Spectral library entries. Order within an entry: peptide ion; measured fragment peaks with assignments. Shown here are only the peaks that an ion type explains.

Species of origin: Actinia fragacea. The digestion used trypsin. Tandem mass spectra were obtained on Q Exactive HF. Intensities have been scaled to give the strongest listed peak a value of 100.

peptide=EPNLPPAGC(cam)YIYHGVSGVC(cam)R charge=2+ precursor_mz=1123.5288
BEGIN PEAKS
"175.118","3" = y1
"227.102","5" = b2
"266.149","5" = int(PPA)
"323.134","52" = b3-H2O
"325.187","4" = int(PNL)
"335.150","3" = y2
"341.144","14" = b3
"426.235","6" = a4
"436.217","7" = b4-H2O
"454.228","7" = b4
"551.282","3" = b5
"578.272","5" = y5
"734.356","13" = y7
"848.388","8" = y15^2
"871.416","10" = y8
"887.909","4" = y16-H2O^2
"896.915","100" = y16^2
"953.457","5" = y17^2
"1034.478","10" = y9
"1059.002","3" = y19^2
"1114.522","17" = prec-H2O^2
"1147.566","3" = y10
"1310.621","6" = y11
"1527.668","9" = y13
"1695.770","23" = y15
"1775.791","4" = y16-NH3
"1792.823","55" = y16
END PEAKS
Confidence in the match: 0.99

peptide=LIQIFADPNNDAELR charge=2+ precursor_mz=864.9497
BEGIN PEAKS
"101.071","17" = immonium Q
"120.081","9" = immonium F
"175.118","5" = y1
"199.180","16" = a2
"212.102","10" = int(PN)
"214.154","8" = int(IQ-CO)
"227.175","8" = b2
"242.149","12" = int(IQ)
"261.158","4" = int(IF)
"288.203","4" = y2
"334.137","4" = int(FAD)
"355.233","50" = b3
"447.223","4" = int(IFAD)
"468.316","9" = b4
"488.281","7" = y4
"742.859","4" = y13-H2O^2
"911.414","6" = y8-NH3
"928.445","100" = y8
"1043.474","21" = y9
"1114.507","21" = y10
"1261.576","40" = y11
"1374.659","18" = y12
END PEAKS
Confidence in the match: 0.99

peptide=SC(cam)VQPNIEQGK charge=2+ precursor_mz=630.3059
BEGIN PEAKS
"101.071","2" = immonium Q
"129.102","6" = y1-H2O
"133.043","2" = immonium C(cam)
"147.112","4" = y1
"200.139","2" = int(VQ-CO)
"204.134","7" = y2
"212.102","6" = int(PN)
"220.074","12" = a2
"228.134","8" = int(VQ)
"232.111","4" = int(C(cam)V-CO)
"248.069","74" = b2
"260.106","2" = int(C(cam)V)
"314.181","4" = y3-H2O
"315.165","4" = y3-NH3
"325.186","7" = int(VQP)
"332.192","12" = y3
"347.137","22" = b3
"388.165","3" = int(C(cam)VQ)
"393.210","4" = y7^2
"443.223","5" = y4-H2O
"448.233","4" = y8-H2O^2
"454.227","6" = int(PNIE)
"461.234","12" = y4
"475.195","2" = b4
"574.318","6" = y5
"582.286","8" = int(PNIEQ)
"688.359","6" = y6
"767.409","3" = y7-H2O
"768.386","6" = y7-NH3
"785.412","100" = y7
"895.461","9" = y8-H2O
"896.445","24" = y8-NH3
"913.471","7" = y8
"1012.540","14" = y9
END PEAKS
Confidence in the match: 0.99

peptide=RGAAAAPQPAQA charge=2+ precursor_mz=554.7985
BEGIN PEAKS
"101.071","13" = immonium Q
"200.103","29" = y2-H2O
"201.087","24" = y2-NH3
"218.113","16" = y2
"240.134","39" = int(AAP)
"297.155","31" = int(APQ)
"369.178","5" = y4-NH3
"386.202","30" = y4
"410.723","6" = b9^2
"427.240","5" = b5
"470.281","14" = a6
"498.277","41" = b6
"595.329","5" = b7
"695.392","46" = a8
"723.387","100" = b8
"863.484","27" = a10
"891.476","22" = b10
END PEAKS
Confidence in the match: 0.99

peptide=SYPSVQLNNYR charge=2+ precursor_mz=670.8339
BEGIN PEAKS
"101.071","12" = immonium Q
"136.075","33" = immonium Y
"157.097","17" = int(PS-CO)
"167.081","18" = int(PS-H2O)
"175.118","21" = y1
"185.091","38" = int(PS)
"223.107","100" = a2
"228.133","8" = int(VQ)
"251.102","11" = b2
"266.149","24" = int(PSV-H2O)
"284.160","16" = int(PSV)
"338.182","7" = y2
"412.217","13" = int(PSVQ)
"537.273","8" = y9-NH3^2
"545.784","90" = y9^2
"566.266","35" = y4
"679.350","53" = y5
"790.381","9" = y6-NH3
"807.408","78" = y6
"906.476","51" = y7
"976.481","9" = y8-NH3
"993.508","66" = y8
"1003.484","10" = b9
"1090.560","94" = y9
END PEAKS
Confidence in the match: 0.99

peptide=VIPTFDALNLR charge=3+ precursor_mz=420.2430
BEGIN PEAKS
"120.081","66" = immonium F
"171.112","36" = int(PT-CO)
"175.118","23" = y1
"185.165","100" = a2
"199.107","38" = int(PT)
"213.159","22" = b2
"288.202","31" = y2
"385.217","33" = y3-NH3
"402.244","91" = y3
"461.201","40" = int(PTFD)
"515.327","35" = y4
"586.366","38" = y5
"701.391","41" = y6
"848.456","50" = y7
"949.507","54" = y8
END PEAKS
Confidence in the match: 0.99